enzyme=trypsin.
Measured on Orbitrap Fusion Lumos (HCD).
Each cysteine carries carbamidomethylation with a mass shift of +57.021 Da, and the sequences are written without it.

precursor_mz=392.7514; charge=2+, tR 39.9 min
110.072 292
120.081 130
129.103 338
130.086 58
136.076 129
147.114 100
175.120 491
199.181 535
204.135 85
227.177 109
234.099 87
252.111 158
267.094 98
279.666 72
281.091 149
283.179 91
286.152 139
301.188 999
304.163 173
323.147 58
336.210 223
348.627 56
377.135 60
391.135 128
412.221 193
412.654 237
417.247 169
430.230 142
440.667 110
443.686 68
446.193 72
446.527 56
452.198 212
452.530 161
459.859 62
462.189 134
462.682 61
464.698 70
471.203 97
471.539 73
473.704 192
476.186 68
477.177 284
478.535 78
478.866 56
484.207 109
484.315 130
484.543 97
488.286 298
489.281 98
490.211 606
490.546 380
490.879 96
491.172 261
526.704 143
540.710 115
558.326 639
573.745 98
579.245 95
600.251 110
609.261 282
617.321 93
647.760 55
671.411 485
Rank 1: LLKEPGK, probability 60% or ILKPGEK, probability 10% or LKLEPGK, probability 5%
Annotation under the best match: 301.188 = y3; 558.326 = y5; 199.181 = a2; 671.411 = y6; 129.103 = y1-H2O; 336.210 = y6++; 412.221 = y4-H2O; 430.230 = y4; 484.315 = b4; 227.177 = b2; 147.114 = y1; 283.179 = y3-H2O; 204.135 = y2; 279.666 = y5++; 130.086 = y1-NH3